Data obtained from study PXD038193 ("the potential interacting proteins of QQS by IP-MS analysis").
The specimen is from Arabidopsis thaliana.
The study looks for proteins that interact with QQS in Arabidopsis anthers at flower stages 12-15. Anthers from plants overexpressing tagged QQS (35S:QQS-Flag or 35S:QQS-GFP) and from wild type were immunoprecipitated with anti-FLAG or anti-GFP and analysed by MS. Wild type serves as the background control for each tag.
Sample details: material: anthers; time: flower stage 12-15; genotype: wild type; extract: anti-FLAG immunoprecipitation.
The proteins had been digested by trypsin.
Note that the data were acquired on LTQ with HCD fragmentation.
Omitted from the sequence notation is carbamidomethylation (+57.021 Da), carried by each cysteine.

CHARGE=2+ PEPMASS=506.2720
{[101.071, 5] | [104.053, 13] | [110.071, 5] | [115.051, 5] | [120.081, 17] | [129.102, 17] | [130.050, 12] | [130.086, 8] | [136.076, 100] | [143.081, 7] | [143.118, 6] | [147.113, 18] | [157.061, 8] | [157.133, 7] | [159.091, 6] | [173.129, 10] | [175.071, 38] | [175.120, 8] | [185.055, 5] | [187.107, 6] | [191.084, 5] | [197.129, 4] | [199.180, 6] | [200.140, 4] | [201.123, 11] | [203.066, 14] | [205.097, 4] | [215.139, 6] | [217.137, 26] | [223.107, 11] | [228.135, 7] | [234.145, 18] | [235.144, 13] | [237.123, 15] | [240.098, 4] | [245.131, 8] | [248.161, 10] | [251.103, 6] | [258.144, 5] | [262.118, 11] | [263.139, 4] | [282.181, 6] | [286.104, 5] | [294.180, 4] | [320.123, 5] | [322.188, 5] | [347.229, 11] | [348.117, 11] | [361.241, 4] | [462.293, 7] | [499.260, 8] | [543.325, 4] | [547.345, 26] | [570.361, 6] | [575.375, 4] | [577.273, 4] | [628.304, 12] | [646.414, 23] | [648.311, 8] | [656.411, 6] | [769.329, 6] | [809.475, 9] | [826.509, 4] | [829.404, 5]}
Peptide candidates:
* DSYVSLLSK [99%]
Elemental formula: C45H74N10O16
Calculated monoisotopic mass: 1010.5284 Da
Matched intensity: 53%
Cleavages seen: 6 of 8
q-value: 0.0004
Measured neutral mass: 1010.529 Da
Residues whose order the peaks leave open: D1-S2, S5-L6
Peak labels:
mz,ion
129.102,y1-H2O
130.086,y1-NH3
136.076,immonium Y
147.113,y1
173.129,internal SL-CO
175.071,a2
185.055,b2-H2O
187.107,internal VS
201.123,internal SL
203.066,b2
223.107,internal SY-CO
234.145,y2
235.144,internal YV-CO
251.103,internal SY
263.139,internal YV
347.229,y3
348.117,b3-H2O
547.345,y5
646.414,y6
809.475,y7